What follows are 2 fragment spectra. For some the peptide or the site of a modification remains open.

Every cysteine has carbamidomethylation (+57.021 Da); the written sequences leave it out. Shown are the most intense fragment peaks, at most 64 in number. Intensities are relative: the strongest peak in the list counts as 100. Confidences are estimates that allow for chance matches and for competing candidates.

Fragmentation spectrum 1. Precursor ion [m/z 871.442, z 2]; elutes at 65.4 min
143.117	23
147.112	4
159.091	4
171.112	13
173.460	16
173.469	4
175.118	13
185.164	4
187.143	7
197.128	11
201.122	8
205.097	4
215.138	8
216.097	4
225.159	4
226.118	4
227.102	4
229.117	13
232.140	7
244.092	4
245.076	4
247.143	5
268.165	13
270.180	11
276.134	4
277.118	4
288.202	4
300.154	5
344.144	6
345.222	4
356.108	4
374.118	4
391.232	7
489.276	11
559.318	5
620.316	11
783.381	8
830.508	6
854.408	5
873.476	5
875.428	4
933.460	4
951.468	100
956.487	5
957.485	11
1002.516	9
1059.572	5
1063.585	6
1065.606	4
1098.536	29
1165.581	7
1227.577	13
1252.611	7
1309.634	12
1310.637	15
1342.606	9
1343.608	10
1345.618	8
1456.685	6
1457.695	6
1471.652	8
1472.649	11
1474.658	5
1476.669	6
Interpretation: LTAFGSYENTVAALER
Est. probability: 75%
Alternative assignments: LTAFGSYENTVAAIER, probability 25%
Precursor neutral mass: 1740.869 Da
Explained peaks, assuming the first: y1+ (175.12) | y5+ (559.32) | y8+ (873.48) | y9+ (1002.52) | y10+ (1165.58) | y11+ (1252.61) | y12+ (1309.63) | b2+ (215.14) | b2-H2O+ (197.13) | b3-H2O+ (268.17) | a2+ (187.14) | y12+ isotope (1310.64)
Probable second peptide in the scan: GIVEDEFPAYMGSIGR (2+, m/z 870.92): b2+ (171.11) | y2+ (232.14) | b3+ (270.18) | y3+ (345.22) | y5+ (489.28) | y6+ (620.32) | y7+ (783.38) | y9+ (951.47) | y10+ (1098.54) | y11+ (1227.58) | y12+ (1342.61) | y13+ (1471.65)

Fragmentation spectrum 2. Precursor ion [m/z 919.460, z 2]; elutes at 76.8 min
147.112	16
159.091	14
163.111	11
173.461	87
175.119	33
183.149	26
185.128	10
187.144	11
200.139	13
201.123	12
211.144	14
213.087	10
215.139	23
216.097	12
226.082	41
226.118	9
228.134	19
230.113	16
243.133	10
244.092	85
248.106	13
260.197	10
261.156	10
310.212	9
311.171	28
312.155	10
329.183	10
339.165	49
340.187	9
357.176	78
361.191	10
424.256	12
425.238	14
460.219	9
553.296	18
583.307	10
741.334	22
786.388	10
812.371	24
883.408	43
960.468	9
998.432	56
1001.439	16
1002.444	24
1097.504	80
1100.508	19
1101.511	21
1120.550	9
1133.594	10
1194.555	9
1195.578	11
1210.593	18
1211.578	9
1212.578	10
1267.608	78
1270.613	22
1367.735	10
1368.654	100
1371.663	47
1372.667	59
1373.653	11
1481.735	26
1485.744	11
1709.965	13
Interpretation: ENLITGLVDAASYNMAR
Est. probability: 50%
Alternative assignments: ENLLTGLVDAASYNMAR, probability 50%
Precursor neutral mass: 1836.905 Da
Explained peaks, assuming the first: y1+ (175.12) | y6+ (741.33) | y7+ (812.37) | y8+ (883.41) | y9+ (998.43) | y10+ (1097.50) | y11+ (1210.59) | y12+ (1267.61) | y13+ (1368.65) | y14+ (1481.74) | b2+ (244.09) | b3+ (357.18) | b2-H2O+ (226.08) | b3-H2O+ (339.17) | b5-H2O+ (553.30) | a2+ (216.10) | a3+ (329.18) | int(IT-CO) (187.14) | int(NL-CO) (200.14) | int(IT) (215.14) | int(NL) (228.13) | int(AAS) (230.11)

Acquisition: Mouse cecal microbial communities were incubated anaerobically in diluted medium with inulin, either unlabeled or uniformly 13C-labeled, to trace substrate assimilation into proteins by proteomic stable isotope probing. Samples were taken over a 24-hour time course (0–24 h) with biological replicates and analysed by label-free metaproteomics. Protease: trypsin. Instrument: Orbitrap Fusion (fragmentation by HCD).